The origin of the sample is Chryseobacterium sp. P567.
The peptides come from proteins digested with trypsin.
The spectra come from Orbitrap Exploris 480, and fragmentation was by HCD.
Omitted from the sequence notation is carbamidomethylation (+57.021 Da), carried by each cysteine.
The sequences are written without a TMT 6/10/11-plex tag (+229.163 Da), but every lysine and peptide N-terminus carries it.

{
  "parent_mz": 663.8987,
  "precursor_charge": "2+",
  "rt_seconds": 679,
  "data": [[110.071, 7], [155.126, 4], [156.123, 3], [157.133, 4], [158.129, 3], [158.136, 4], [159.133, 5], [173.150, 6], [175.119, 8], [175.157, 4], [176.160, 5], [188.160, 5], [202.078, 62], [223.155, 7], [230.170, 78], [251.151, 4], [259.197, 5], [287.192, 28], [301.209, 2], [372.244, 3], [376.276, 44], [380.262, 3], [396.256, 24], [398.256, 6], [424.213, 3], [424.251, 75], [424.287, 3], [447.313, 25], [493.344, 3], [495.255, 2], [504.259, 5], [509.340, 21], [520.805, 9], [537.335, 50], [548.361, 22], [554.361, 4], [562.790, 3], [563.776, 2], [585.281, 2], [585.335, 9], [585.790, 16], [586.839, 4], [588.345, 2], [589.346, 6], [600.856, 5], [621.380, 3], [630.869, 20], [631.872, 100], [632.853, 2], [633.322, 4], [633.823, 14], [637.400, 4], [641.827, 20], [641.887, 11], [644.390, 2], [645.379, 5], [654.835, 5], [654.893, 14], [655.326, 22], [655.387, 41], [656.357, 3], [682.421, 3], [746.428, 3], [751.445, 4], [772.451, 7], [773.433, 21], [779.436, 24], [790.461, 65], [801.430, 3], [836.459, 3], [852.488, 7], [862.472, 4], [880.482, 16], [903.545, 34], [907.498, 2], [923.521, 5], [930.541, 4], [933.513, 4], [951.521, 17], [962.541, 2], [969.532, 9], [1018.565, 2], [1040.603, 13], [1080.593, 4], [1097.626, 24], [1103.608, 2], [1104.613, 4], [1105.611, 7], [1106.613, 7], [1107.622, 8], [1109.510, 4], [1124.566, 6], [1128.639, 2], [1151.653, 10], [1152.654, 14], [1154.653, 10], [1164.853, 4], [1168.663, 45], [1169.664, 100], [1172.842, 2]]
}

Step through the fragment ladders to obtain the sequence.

The precursor at m/z 663.8987 with charge 2+ has a neutral mass of 1325.783 Da.

y series, read from the C-terminus, beginning at water plus a proton (19.018):
y1 376.276: +357.258 = K(+229.16)
y2 447.313: +71.037 = A
y3 548.361: +101.048 = T
y5 790.461: +242.100 = a gap consistent with N + Q
y6 903.545: +113.084 = L/I
y7 1040.603: +137.058 = H
From the final y ion to the whole peptide (MH+): 286.19 = G with the terminal +229.16

b-ion series, N-terminus onward, starting at 1.007 (a proton):
b1 287.192: +286.185 = G with the terminal +229.16
b2 424.251: +137.059 = H
b3 537.335: +113.084 = L/I
b5 779.436: +242.101 = a gap consistent with N + Q
b6 880.482: +101.046 = T
b7 951.521: +71.039 = A
MH+ less water exceeds the last b ion by 357.26, corresponding to K(+229.16)

Partial sequence: GHL<gap 242.101>TAK. Read L as L or I.

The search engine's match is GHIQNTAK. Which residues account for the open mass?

QN accounts for the 242.101 gap (calc. 242.102).
The whole peptide comes to 1325.782 Da, against 1325.783 measured.

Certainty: fairly confident, 95%
Marked peaks:
* 110.071 = imm H
* 223.155 = int(HI-CO)
* 230.170 = cleaved tag
* 251.151 = int(HI)
* 259.197 = a1
* 287.192 = b1
* 376.276 = y1
* 396.256 = a2
* 424.251 = b2
* 447.313 = y2
* 509.340 = a3
* 520.805 = y7++
* 537.335 = b3
* 548.361 = y3
* 644.390 = y4-H2O
* 645.379 = y4-NH3
* 654.893 = prec-H2O++
* 655.387 = prec-NH3++
* 751.445 = a5
* 772.451 = y5-H2O
* 773.433 = y5-NH3
* 779.436 = b5
* 790.461 = y5
* 852.488 = a6
* 862.472 = b6-H2O
* 880.482 = b6
* 903.545 = y6
* 923.521 = a7
* 933.513 = b7-H2O
* 951.521 = b7
* 1040.603 = y7